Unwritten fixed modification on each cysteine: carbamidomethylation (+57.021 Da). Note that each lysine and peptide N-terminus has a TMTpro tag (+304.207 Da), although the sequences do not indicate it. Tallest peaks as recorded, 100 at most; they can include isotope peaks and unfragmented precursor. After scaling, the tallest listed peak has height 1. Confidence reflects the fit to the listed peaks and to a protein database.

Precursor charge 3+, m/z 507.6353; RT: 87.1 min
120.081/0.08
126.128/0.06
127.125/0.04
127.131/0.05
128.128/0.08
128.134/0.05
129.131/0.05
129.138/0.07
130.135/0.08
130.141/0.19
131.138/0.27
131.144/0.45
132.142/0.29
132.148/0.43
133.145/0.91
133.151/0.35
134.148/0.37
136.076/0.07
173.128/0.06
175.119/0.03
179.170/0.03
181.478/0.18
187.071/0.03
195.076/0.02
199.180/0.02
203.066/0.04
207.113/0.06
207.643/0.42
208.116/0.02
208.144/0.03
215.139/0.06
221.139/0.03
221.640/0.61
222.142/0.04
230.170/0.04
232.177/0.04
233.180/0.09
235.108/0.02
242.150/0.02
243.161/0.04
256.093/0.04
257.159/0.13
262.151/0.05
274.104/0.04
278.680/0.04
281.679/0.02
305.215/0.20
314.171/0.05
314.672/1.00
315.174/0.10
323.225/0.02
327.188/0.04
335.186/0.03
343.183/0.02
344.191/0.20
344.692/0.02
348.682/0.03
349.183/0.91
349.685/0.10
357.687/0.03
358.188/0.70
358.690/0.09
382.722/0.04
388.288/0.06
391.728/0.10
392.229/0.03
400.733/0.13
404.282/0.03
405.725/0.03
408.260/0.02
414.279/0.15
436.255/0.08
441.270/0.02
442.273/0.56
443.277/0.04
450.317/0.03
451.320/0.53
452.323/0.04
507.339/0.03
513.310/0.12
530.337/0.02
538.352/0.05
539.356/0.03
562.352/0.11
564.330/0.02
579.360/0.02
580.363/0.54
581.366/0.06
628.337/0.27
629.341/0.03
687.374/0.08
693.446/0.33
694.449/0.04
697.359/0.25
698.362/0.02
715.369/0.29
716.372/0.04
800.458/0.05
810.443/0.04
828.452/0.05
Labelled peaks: 314.672 b3++, 349.183 b4-H2O++, 133.145 tag reporter, 358.188 b4++, 221.640 b1++, 442.273 b1, 580.363 y2, 451.320 y1, 131.144 tag reporter, 132.148 tag reporter, 134.148 tag reporter, 133.151 tag reporter, 693.446 y3, 132.142 tag reporter, 715.369 b4, 628.337 b3, 131.138 tag reporter, 697.359 b4-H2O, 305.215 whole tag, 130.141 tag reporter, 414.279 a1, 257.159 b2++, 513.310 b2, 562.352 y2-H2O, 315.174 b3++ iso1, 349.685 b4-H2O++ iso1, 358.690 b4++ iso1, 128.128 tag reporter, 687.374 a4, 130.135 tag reporter, 129.138 tag reporter, 581.366 y2 iso1, 126.128 tag reporter, 129.131 tag reporter, 800.458 a5, 128.134 tag reporter, 828.452 b5, 127.131 tag reporter, 203.066 int DS, 452.323 y1 iso1, 694.449 y3 iso1, 443.277 b1 iso1, 127.125 tag reporter, 256.093 int ADS-H2O, 274.104 int ADS, 222.142 b1++ iso1, 716.372 b4 iso1, 810.443 b5-H2O, 405.725 b5-H2O++, 629.341 b3 iso1, 187.071 int AD, 281.679 y2-H2O++, 698.362 b4-H2O iso1
Likeliest peptide: HADSILEK (very high, 99%)
Mods: only the fixed ones; Molecular formula: C55[13C]14H115N13[15N]4O20; Theoretical neutral mass: 1519.8855 Da; Matched intensity: 82%; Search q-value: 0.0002; Observed mass: 1519.884 Da; Order not fixed by the main ion series: none

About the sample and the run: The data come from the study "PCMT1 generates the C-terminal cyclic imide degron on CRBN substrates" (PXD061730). Species listed for the study: Homo sapiens and Mus musculus. enzyme=trypsin. Fragment spectra were generated by HCD and measured on Orbitrap Eclipse.